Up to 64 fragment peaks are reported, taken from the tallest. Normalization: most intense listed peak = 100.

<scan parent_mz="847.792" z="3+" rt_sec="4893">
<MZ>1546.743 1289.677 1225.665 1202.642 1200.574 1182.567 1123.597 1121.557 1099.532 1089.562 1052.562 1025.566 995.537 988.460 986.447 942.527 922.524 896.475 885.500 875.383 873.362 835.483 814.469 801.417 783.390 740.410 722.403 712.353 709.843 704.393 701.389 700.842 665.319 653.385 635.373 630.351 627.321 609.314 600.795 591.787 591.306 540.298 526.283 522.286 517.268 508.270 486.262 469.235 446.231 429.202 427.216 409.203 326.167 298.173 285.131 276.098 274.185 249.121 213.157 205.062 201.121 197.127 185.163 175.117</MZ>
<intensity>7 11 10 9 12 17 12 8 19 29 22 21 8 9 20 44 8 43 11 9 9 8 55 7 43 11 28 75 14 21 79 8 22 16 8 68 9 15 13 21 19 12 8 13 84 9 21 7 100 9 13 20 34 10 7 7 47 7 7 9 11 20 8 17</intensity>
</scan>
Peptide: SLPVETILSGPSASIM[Oxidation]GALALAPSSR
Probability correct: 0.95
Molecular formula: C110H189N29O37S; Intensity explained: 56%; Bond coverage: 16 of 25; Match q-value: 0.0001; Order not fixed by the main ion series: S1-L2, V4-E5, T6-I7, L8-S9, G10-A13, P23-S25
Assignments: 175.117 (y1) | 446.231 (y4) | 517.268 (y5) | 630.351 (y6) | 701.389 (y7) | 814.469 (y8) | 885.500 (y9) | 942.527 (y10) | 1089.562 (y11) | 1202.642 (y12) | 1289.677 (y13) | 801.417 (y17^2) | 201.121 (b2) | 298.173 (b3) | 526.283 (b5) | 740.410 (b7) | 429.202 (y4-NH3) | 1025.566 (y11-CH4SO) | 508.270 (b5-H2O) | 609.314 (b6-H2O) | 722.403 (b7-H2O) | 835.483 (b8-H2O) | 197.127 (internal-PV) | 205.062 (internal-M[Oxidation]G) | 276.098 (internal-M[Oxidation]GA) | 326.167 (internal-PVE) | 427.216 (internal-PVET) | 540.298 (internal-PVETI) | 653.385 (internal-PVETIL)

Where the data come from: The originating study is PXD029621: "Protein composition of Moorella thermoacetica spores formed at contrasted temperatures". Species: Moorella thermoacetica ATCC 39073. Spores lysed by bead beating, proteins given a short SDS-PAGE migration and in-gel trypsin digestion; nanoLC C18 75-min gradient on a Q Exactive Plus, data-dependent HCD, label-free spectral counting. Sample details: strain: ATCC 39073; material: spores; treatment: sporulation at 55 °C; medium: meat liver agar; extract: total spore protein extract. The proteins were cleaved with trypsin. Precursors were fragmented using HCD; instrument: Exactive Plus.